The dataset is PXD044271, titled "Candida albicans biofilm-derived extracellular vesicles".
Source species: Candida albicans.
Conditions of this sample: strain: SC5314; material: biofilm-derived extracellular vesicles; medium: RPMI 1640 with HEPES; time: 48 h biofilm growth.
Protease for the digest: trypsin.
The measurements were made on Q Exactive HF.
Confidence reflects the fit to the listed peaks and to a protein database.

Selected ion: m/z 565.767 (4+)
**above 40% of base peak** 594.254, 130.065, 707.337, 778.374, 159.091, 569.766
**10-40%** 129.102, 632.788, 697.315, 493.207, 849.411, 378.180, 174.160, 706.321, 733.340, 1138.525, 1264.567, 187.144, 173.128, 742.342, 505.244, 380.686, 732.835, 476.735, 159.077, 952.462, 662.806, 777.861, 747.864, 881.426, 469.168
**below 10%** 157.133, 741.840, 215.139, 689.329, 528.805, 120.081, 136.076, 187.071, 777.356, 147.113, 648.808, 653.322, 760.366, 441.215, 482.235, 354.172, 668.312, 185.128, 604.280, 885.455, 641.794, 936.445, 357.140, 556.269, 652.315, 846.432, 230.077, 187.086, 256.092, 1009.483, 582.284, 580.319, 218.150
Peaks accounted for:
* 594.25 = y5
* 707.34 = y6
* 778.37 = y7
* 159.09 = immonium W
* 569.77 = b10^2
* 129.10 = y1-H2O
* 697.32 = b12-H2O^2
* 493.21 = y4
* 849.41 = y8
* 378.18 = y3
* 706.32 = b12^2
* 733.34 = b13-H2O^2 M+1
* 1138.53 = b10
* 187.14 = LT-CO internal
* 742.34 = b13^2 M+1
* 505.24 = b9^2
* 380.69 = y7-H2O^2
* 732.84 = b13-H2O^2
* 476.74 = b8^2
* 159.08 = SA internal
* 952.46 = b8
* 662.81 = b11^2
* 777.86 = b14^2 M+1
* 881.43 = b7
* 157.13 = AL-CO internal
* 741.84 = b13^2
* 215.14 = LT internal
* 689.33 = y6-H2O
* 187.07 = GE internal
* 777.36 = b14^2
* 147.11 = y1
* 760.37 = y7-H2O
* 441.22 = b7^2
* 482.24 = b4
* 354.17 = y6^2
* 668.31 = b5
* 185.13 = AL internal
* 936.45 = y9
* 556.27 = b15^3
* 1009.48 = b9
* 218.15 = y2
Call: KESHWNVAGEWSAALTDC[+57.0215]AK
Match confidence: 99%
Next best: none in contention
PTMs: carbamidomethylation on C18 | Cleavages seen: 15 of 19 | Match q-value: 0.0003 | Source protein: Glucan 1,3-beta-glucosidase (XOG1, P29717) | Order not fixed by the main ion series: K1-H4, N6-V7